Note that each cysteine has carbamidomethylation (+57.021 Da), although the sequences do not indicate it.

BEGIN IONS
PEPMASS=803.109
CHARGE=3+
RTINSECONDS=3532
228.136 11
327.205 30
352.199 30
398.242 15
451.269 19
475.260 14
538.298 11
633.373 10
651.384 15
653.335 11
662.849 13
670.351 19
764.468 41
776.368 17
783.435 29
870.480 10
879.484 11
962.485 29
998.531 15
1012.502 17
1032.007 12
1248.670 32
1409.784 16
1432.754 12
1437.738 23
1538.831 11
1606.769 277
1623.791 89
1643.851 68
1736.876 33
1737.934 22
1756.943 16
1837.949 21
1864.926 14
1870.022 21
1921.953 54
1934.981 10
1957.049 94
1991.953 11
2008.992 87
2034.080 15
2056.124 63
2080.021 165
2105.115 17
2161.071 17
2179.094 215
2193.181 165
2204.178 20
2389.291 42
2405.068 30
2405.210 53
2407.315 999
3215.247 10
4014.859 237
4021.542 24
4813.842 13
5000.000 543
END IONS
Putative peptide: TLHVSLIPNPSHLEANNPVAVGK - 0.99
Modified residues: none; Formula: C107H175N31O32; Intensity explained: 44%; Backbone bonds with an ion: 14 of 22; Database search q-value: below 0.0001; Order not shown by the fragments: T1-L2, P8-N9, P10-S11, H12-L13, A15-N17, P18-V19, G22-K23
Fragment ions:
b3	352.199
b4	451.269
b5	538.298
b6-H2O	633.373
b6	651.384
b7	764.468
y10	998.531
y12	1248.670
b13	1409.784
y14	1432.754
b14	1538.831
y16	1643.851
y17	1756.943
b17	1837.949
y18	1870.022
y19	1957.049
b19	2034.080
y20	2056.124
b20	2105.115
y21	2193.181
b21	2204.178
precursor	2407.315

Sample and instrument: Species of origin: Adineta vaga. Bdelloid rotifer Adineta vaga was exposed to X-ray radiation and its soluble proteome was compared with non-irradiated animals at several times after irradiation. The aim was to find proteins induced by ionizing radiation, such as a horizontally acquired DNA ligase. The proteins had been digested by trypsin. Data were collected on timsTOF Pro.